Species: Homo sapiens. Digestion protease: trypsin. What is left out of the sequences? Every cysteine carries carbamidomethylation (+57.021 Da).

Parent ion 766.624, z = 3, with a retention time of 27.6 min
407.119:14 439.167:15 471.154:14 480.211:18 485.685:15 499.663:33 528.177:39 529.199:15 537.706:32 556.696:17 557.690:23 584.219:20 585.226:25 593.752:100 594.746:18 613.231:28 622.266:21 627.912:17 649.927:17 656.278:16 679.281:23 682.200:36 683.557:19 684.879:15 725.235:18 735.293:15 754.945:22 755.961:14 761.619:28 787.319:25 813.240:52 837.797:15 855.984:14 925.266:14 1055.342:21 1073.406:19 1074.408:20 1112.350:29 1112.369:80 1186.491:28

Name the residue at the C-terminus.
Arginine, R.

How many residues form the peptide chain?
21 residues in total.

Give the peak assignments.
439.167 -> y3, 682.200 -> y4, 813.240 -> y5, 407.119 -> y5 2+, 471.154 -> y6 2+, 499.663 -> y7 2+, 1055.342 -> y8, 528.177 -> y8 2+, 1112.369 -> y9, 556.696 -> y9 2+, 613.231 -> y10 2+, 837.797 -> y14 2+, 787.319 -> b8, 1073.406 -> b11, 1186.491 -> b12, 593.752 -> b12 2+, 622.266 -> b13 2+, 679.281 -> b15 2+, 584.219 -> y4-H3PO4, 585.226 -> b12-NH3 2+, 1074.408 -> b11 M+1

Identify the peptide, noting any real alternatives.
HSMGPGGYGDNLGGGQMY[+79.9663]S[+79.9663]PR
Match confidence: 99%